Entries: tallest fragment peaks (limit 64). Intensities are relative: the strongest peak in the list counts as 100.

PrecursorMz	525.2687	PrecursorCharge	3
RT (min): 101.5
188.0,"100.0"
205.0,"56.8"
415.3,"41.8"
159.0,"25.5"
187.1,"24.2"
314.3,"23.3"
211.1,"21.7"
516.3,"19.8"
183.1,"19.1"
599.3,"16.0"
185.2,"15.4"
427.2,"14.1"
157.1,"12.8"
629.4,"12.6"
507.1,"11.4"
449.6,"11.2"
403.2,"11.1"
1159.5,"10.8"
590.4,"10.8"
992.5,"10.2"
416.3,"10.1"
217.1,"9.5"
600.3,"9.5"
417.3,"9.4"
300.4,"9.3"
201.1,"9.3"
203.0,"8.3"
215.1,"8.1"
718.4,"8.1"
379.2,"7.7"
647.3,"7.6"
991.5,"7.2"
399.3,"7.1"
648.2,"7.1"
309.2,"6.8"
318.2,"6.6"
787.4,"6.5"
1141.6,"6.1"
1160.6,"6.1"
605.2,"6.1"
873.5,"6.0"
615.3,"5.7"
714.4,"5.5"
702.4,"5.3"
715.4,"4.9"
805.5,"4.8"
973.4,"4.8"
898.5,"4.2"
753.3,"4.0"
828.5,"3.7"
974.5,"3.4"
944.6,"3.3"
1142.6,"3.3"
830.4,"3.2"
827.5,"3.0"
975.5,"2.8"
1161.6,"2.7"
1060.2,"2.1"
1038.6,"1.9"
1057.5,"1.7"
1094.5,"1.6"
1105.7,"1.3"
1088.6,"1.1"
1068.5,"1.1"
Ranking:
1) LAELYGASEGPAPLW: secure, 99%
PTMs: none
Calculated mass: 1572.7824 Da
Mass error: +1.2 ppm
Matched intensity: 61%
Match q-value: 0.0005
Observed mass: 1572.784 Da
Order not shown by the fragments: L1-A2, E9-G10
Fragment ions: y1 205.0 | y2 318.2 | y3 415.3 | b2 185.2 | b3 314.3 | b4 427.2 | b5 590.4 | b6 647.3 | b7 718.4 | b8 805.5 | b8++ 403.2 | b10 991.5 | b11 1088.6 | b12 1159.5 | y1-H2O 187.1 | y1-NH3 188.0 | b8-H2O 787.4 | b10-H2O 973.4 | b12-H2O 1141.6 | a2 157.1 | a4 399.3 | imm. W 159.0 | y3 M+1 416.3 | b10-H2O M+1 974.5 | b12-H2O M+1 1142.6 | b12 M+1 1160.6

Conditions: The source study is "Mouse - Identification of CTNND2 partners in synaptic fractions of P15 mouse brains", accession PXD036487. Organism: Mus musculus. Recorded for this sample: strain: Swiss; material: brain synaptic membrane fraction; time: postnatal day 15. Proteins were proteolysed with trypsin. MS2 spectra: HCD, acquired on Orbitrap Fusion. Fragment tolerance: 0.5 m/z.